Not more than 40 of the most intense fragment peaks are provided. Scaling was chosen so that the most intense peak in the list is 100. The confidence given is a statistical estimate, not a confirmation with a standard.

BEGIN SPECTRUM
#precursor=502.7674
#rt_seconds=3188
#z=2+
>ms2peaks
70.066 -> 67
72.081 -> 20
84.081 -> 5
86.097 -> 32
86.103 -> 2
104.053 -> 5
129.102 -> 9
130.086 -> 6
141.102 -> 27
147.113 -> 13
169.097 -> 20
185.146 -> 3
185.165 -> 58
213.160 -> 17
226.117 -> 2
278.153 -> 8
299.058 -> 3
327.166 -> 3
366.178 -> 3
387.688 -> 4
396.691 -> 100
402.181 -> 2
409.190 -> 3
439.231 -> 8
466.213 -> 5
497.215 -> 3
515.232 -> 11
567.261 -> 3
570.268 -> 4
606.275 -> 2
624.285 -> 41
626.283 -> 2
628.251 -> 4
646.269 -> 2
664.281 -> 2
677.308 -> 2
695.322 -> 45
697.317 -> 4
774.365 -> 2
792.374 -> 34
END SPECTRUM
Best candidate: LVPAGTGMMK
Confidence: 0.99
Formula: C43H77N11O12S2 | Monoisotopic mass: 1003.5195 Da | Intensity explained: 93% | Cleavages seen: 8 of 9 | Observed mass: 1003.520 Da
Matched peaks:
396.691 y8 2+
70.066 imm(P)
185.165 a2
695.322 y7
624.285 y6
792.374 y8
86.097 imm(L/I)
141.102 int PA-CO
169.097 int PA
72.081 imm(V)
213.160 b2
147.113 y1
515.232 int PAGTGM
129.102 y1-H2O
278.153 y2
130.086 y1-NH3
104.053 imm(M)
84.081 imm(K-NH3)
466.213 y4
387.688 y8-H2O 2+
567.261 y5
327.166 int PAGT
409.190 y3
606.275 y6-H2O
774.365 y8-H2O
226.117 int PAG
677.308 y7-H2O

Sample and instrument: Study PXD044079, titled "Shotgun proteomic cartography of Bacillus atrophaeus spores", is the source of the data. Species sampled: Bacillus atrophaeus ATCC 9372. The sample: strain: ATCC 9372; material: spores; extract: SDS-PAGE single band, trypsin digest. Digestion enzyme: trypsin. Spectra were acquired on Q Exactive HF.